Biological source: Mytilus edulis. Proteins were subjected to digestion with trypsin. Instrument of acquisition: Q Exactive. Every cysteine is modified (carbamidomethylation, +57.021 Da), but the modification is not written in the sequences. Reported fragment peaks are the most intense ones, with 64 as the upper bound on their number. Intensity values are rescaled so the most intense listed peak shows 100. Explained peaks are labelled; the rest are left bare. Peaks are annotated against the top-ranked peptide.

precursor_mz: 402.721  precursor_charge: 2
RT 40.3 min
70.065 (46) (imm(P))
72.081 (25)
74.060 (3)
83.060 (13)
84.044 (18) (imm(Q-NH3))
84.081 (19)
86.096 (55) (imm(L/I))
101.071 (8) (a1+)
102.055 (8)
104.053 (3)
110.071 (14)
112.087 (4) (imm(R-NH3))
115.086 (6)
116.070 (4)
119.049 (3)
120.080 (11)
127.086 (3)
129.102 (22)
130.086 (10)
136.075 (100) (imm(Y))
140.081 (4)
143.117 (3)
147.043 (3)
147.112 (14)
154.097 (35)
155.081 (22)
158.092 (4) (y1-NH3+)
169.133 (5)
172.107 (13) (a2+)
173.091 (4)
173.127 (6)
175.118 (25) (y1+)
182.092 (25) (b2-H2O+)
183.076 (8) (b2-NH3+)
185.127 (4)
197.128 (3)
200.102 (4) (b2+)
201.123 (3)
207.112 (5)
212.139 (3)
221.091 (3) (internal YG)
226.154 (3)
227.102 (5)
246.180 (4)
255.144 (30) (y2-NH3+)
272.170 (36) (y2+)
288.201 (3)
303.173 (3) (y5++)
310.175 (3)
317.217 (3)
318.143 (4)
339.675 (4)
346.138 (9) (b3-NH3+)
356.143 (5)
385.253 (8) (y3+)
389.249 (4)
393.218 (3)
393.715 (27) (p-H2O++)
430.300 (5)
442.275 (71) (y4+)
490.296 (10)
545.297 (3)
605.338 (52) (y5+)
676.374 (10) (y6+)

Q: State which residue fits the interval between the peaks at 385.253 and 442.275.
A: It works out to 57.022, which fits glycine (G) (residue mass 57.021).

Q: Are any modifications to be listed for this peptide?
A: No, none to report.

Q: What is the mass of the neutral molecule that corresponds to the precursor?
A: By the relation M = (m/z − 1.00728) × 2, M is 803.427 Da.

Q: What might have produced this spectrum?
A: QAYGLPR (high, 99%)